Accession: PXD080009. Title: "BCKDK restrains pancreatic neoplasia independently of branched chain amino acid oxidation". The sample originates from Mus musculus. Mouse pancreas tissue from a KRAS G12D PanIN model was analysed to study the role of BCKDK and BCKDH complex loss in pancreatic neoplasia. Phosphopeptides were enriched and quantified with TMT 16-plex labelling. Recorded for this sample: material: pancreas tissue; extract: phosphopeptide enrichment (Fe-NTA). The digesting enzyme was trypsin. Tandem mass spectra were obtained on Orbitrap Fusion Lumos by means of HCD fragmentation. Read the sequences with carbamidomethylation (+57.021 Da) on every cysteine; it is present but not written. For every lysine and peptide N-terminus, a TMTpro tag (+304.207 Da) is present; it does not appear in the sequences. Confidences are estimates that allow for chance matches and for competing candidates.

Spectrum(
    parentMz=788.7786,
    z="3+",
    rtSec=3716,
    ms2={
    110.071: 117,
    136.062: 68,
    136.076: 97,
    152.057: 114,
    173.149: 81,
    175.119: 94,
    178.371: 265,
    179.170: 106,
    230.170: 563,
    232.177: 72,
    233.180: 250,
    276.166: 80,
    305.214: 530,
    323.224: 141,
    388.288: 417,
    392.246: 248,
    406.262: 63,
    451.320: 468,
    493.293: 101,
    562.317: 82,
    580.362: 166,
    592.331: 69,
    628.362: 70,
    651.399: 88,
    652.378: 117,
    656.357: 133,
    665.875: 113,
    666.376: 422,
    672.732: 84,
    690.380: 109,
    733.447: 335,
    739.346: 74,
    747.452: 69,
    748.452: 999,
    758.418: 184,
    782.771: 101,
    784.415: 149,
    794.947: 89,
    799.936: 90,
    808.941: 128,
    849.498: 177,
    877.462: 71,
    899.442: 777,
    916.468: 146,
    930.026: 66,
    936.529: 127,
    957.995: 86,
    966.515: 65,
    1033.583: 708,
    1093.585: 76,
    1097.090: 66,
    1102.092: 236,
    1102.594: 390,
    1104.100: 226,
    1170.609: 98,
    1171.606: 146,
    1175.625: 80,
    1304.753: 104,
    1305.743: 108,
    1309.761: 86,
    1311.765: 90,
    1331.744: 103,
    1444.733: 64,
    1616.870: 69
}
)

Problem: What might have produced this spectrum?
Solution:
  STYQDKPSTPAEK (prob. 99%)

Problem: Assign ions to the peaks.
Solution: 136.076 immonium Y | 305.214 cleaved tag | 392.246 b1+ | 451.320 y1+ | 493.293 b2+ | 580.362 y2+ | 628.362 a3+ | 651.399 y3+ | 656.357 b3+ | 666.376 b6++ | 733.447 y8++ | 748.452 y4+ | 758.418 b8++ | 782.771 precursor-H2O+++ | 784.415 b4+ | 799.936 b9-H2O++ | 808.941 b9++ | 849.498 y5+ | 899.442 b5+ | 936.529 y6+ | 1033.583 y7+ | 1331.744 b6+ | 1616.870 b9+